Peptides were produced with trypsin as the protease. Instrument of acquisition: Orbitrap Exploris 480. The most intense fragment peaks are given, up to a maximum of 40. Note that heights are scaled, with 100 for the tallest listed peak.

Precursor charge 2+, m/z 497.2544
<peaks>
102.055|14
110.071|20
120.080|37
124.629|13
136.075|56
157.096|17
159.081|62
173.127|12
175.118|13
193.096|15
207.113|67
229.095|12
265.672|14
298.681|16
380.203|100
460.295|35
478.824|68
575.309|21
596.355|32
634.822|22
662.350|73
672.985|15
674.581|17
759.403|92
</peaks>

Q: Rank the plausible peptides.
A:
- SFPSDATLR | near certain, 99%

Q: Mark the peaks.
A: 120.08 = immonium F, 175.12 = y1, 207.11 = a2, 380.20 = y7²⁺, 460.30 = y4, 575.31 = y5, 662.35 = y6, 759.40 = y7

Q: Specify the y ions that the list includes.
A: y1, y4, y5, y6 and y7.

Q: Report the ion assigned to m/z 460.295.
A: m/z 460.295, ion y4, the last 4 residues (ATLR), charge 1+.

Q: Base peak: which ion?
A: Assignment for m/z 380.203: y7²⁺, i.e. the last 7 residues (PSDATLR), charge 2+.

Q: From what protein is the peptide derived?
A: Scavenger receptor cysteine-rich domain-containing protein DMBT1 (DMBT1, Q9UGM3), residues 1876 to 1884.